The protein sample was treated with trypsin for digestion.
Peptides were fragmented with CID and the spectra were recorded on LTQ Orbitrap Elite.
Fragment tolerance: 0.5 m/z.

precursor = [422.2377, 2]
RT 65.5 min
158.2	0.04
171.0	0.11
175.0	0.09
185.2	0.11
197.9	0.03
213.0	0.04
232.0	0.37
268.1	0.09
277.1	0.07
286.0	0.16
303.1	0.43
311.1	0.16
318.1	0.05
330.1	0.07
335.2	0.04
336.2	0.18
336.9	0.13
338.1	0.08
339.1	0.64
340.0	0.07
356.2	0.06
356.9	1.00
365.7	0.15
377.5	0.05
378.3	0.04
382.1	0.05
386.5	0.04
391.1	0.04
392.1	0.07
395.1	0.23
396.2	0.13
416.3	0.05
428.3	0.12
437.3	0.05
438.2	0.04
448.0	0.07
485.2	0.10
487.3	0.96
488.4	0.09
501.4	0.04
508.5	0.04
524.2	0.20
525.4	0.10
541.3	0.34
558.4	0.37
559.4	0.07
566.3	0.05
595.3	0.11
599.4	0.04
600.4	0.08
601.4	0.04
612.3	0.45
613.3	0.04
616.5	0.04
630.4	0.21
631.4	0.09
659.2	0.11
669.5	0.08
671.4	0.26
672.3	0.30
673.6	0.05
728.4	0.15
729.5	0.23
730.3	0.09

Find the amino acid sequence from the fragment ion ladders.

Precursor: m/z 422.2377; charge: 2+; neutral mass: 842.461 Da.

y series from the C-terminal end, starting value H2O + H+ (19.018):
y1 175.0: +156.0 = R
y2 232.0: +57.0 = G
y3 303.1: +71.1 = A
y4 416.3: +113.2 = L/I
y5 487.3: +71.0 = A
y6 558.4: +71.1 = A
y7 659.2: +100.8 = T
Beyond the last y ion, up to the whole peptide (MH+): 184.3 = a gap that fits A + L/I, or P + S (order open)

Series: b; read from: N-terminus; start: a proton (1.007):
b2 185.2: +184.2 = a gap that fits A + L/I, or P + S (order open)
b3 286.0: +100.8 = T
b5 428.3: +142.3 = maybe A + A
b6 541.3: +113.0 = L/I
b7 612.3: +71.0 = A
b8 669.5: +57.2 = G
Subtracting water and the last b ion from MH+: 156.0 = R

Combined: <gap 184.2>TAALAGR. These steps give only the mass of each gap. Leu and Ile weigh the same, so both are written L.

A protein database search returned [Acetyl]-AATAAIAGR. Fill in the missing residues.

- [Acetyl]-AA: calculated 184.085, observed 184.2
Its calculated mass is 842.461 Da, and the precursor gives 842.461.

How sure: high
Fragment ions:
y1: 175.0
y2: 232.0
y3: 303.1
y4: 416.3
y5: 487.3
y6: 558.4
y7: 659.2
y8++: 365.7
b2: 185.2
b3: 286.0
b5: 428.3
b6: 541.3
b7: 612.3
b8: 669.5
y1-NH3: 158.2
b3-H2O: 268.1
b4-H2O: 339.1
y8-H2O++ or b4: 356.9
y5 iso1: 488.4
y6 iso1: 559.4
b7 iso1: 613.3